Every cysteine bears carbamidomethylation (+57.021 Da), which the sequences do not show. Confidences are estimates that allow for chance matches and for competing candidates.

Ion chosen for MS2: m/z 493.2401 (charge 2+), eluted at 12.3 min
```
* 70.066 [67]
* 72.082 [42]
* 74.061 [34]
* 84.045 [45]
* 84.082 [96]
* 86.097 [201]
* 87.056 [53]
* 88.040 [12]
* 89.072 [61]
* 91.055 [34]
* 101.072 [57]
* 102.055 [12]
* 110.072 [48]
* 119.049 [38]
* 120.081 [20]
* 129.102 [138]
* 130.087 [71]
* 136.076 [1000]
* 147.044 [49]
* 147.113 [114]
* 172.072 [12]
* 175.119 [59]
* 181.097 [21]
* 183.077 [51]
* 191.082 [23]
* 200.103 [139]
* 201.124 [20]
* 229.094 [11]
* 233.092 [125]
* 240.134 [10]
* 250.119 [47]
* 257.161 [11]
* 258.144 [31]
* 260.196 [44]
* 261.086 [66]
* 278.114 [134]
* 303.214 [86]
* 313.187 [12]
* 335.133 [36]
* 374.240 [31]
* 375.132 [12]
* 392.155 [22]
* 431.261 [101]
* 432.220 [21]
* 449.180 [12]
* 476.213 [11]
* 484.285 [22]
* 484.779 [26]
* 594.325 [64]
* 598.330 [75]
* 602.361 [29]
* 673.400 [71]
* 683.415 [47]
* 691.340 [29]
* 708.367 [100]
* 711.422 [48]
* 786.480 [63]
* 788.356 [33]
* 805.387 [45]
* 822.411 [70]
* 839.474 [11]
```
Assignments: imm K-NH3 at 84.082; imm L/I at 86.097; imm N at 87.056; y1-H2O+ at 129.102; y1-NH3+ at 130.087; imm Y at 136.076; y1+ at 147.113; internal-GN at 172.072; internal-NN at 229.094; a2+ at 250.119; y2+ at 260.196; b2-NH3+ at 261.086; b2+ at 278.114; internal-NYG at 335.133; y3+ at 374.240; b3-NH3+ at 375.132; b3+ at 392.155; y4+ at 431.261; internal-NNYG at 449.180; y5+ at 594.325; y6-NH3+ at 691.340; y6+ at 708.367; y7-NH3+ at 805.387; y7+ at 822.411
Top candidate: YNNYGNLK (confident)
Chemical formula: C44H64N12O14
Cleavages seen: 7 of 7
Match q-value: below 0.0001
Protein match: Succinate dehydrogenase cytochrome b558 subunit (sdhC, Q1DDE1)
Protein positions: 95-102
Organism: Myxococcus xanthus
Precursor neutral mass: 984.466 Da
Stretches of unproven order: none

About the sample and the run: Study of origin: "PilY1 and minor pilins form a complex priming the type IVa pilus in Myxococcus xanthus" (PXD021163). Sample: Myxococcus xanthus DK 1622. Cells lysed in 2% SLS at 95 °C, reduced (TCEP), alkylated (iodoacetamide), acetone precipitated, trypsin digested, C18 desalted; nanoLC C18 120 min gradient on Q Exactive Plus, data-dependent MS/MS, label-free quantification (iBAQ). Sample conditions: strain: DK1622 derivative. Proteins were cut into peptides with trypsin.